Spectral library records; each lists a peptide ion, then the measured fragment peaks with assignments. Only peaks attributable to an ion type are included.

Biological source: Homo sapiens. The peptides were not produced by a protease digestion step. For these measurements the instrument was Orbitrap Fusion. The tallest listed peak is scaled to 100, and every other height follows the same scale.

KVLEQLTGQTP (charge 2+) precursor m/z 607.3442
[86.095,6%] [imm L/I]
[101.071,3%] [imm Q]
[102.055,2%] [imm E]
[116.070,30%] [y1]
[186.087,3%] [internal GQ]
[199.107,2%] [y2-18]
[217.118,13%] [y2]
[243.134,2%] [internal LE]
[258.108,2%] [internal EQ]
[287.136,2%] [internal TGQ]
[341.255,2%] [b3]
[371.193,3%] [internal LEQ]
[384.188,2%] [y4-18]
[470.297,3%] [b4]
[503.246,2%] [y5]
[540.806,3%] [b10-18(2+)]
[711.441,8%] [b6]
[812.487,9%] [b7]
[869.514,4%] [b8]
[873.429,4%] [y8]
[997.568,28%] [b9]
[1080.602,5%] [b10-18]
[1098.616,100%] [b10]
Estimated probability: 99%

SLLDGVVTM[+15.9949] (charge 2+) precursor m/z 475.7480
[86.096,100%] [imm L/I]
[166.054,9%] [y1]
[173.129,13%] [a2]
[201.124,6%] [b2]
[267.102,11%] [y2]
[366.170,7%] [y3]
[567.315,2%] [b6-18]
[585.325,5%] [b6]
[684.394,3%] [b7]
[732.359,2%] [y7-18]
[750.370,7%] [y7]
Estimated probability: 99%

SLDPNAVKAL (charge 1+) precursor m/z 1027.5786
[173.128,17%] [a2]
[184.108,9%] [internal PN-28]
[186.087,6%] [internal NA]
[200.140,3%] [internal KA]
[201.123,7%] [b2]
[212.103,67%] [internal PN]
[213.087,4%] [internal DP]
[228.171,5%] [internal VK]
[283.140,88%] [internal PNA]
[285.156,3%] [internal NAV]
[316.150,10%] [b3]
[327.130,16%] [internal DPN]
[331.234,28%] [y3]
[370.245,3%] [internal AVKA]
[382.209,36%] [internal PNAV]
[398.167,20%] [internal DPNA]
[413.203,3%] [b4]
[430.303,8%] [y4]
[501.342,3%] [y5]
[510.219,5%] [b5-17]
[510.304,14%] [internal PNAVK]
[527.248,4%] [b5]
[570.290,3%] [a6]
[580.273,12%] [b6-18]
[581.256,4%] [b6-17]
[581.341,23%] [internal PNAVKA]
[598.283,51%] [b6]
[669.358,3%] [a7]
[679.341,12%] [b7-18]
[680.325,12%] [b7-17]
[695.407,4%] [y7-17]
[697.351,61%] [b7]
[712.435,100%] [y7]
[825.446,4%] [b8]
[827.462,8%] [y8]
[868.491,4%] [a9]
[878.471,10%] [b9-18]
[896.483,45%] [b9]
[1009.564,11%] [p-18]
[1010.547,3%] [p-17]
Estimated probability: 99%

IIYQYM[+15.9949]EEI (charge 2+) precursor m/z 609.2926
[86.095,28%] [imm L/I]
[102.054,9%] [imm E]
[132.102,22%] [y1]
[136.075,12%] [imm Y]
[199.180,20%] [a2]
[227.175,15%] [b2]
[241.082,3%] [internal EE-18]
[243.134,8%] [y2-18]
[259.092,4%] [internal EE]
[261.144,3%] [y2]
[277.085,3%] [internal M[+15.9949]E]
[292.129,13%] [internal YQ]
[311.106,5%] [internal YM[+15.9949]]
[372.176,3%] [y3-18]
[390.187,3%] [y3]
[390.238,3%] [b3]
[405.213,4%] [internal IYQ]
[406.128,6%] [internal M[+15.9949]EE]
[422.139,4%] [internal YM[+15.9949]E-18]
[440.148,6%] [internal YM[+15.9949]E]
[455.193,4%] [internal YQY]
[501.270,2%] [b4-17]
[518.298,12%] [b4]
[537.222,5%] [y4]
[568.208,2%] [internal QYM[+15.9949]E]
[568.278,4%] [internal IYQY]
[569.192,5%] [internal YM[+15.9949]EE]
[602.228,3%] [internal YQYM[+15.9949]]
[653.367,2%] [a5]
[664.334,2%] [b5-17]
[681.362,15%] [b5]
[700.286,9%] [y5]
[828.396,15%] [b6]
[957.439,31%] [b7]
[973.395,3%] [y7-18]
[991.409,9%] [y7]
[1058.488,8%] [a8]
[1068.470,4%] [b8-18]
[1086.483,100%] [b8]
[1217.578,22%] [p]
Estimated probability: 99%

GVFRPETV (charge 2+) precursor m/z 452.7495
[112.087,1%] [imm R-17]
[118.086,11%] [y1]
[120.081,11%] [imm F]
[129.102,47%] [a2]
[157.097,14%] [b2]
[199.108,3%] [internal PE-28]
[201.123,2%] [y2-18]
[219.134,7%] [y2]
[227.103,5%] [internal PE]
[304.177,5%] [internal FR]
[328.151,2%] [internal PET]
[427.220,2%] [y4-18]
[445.230,7%] [y4]
[460.267,10%] [b4]
[530.273,3%] [internal FRPE]
[584.307,1%] [y5-17]
[601.331,10%] [y5]
[658.369,6%] [a6]
[686.362,21%] [b6]
[730.389,9%] [y6-18]
[748.399,100%] [y6]
[759.413,6%] [a7]
[769.400,7%] [b7-18]
[787.410,32%] [b7]
[904.491,24%] [p]
Estimated probability: 99%

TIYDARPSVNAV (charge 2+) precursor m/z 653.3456
[118.086,1%] [y1]
[136.076,3%] [imm Y]
[187.144,22%] [a2]
[215.139,7%] [b2]
[546.277,3%] [y10(2+)]
[559.288,2%] [b10(2+)]
[585.799,2%] [b11-18(2+)]
[586.317,5%] [y6]
[644.342,4%] [p-18(2+)]
[644.833,3%] [p-17(2+)]
[720.369,4%] [b6]
[813.457,10%] [y8]
[928.491,7%] [y9]
[1003.519,4%] [b9]
[1091.548,48%] [y10]
[1188.603,22%] [b11]
[1305.678,100%] [p]
Estimated probability: 99%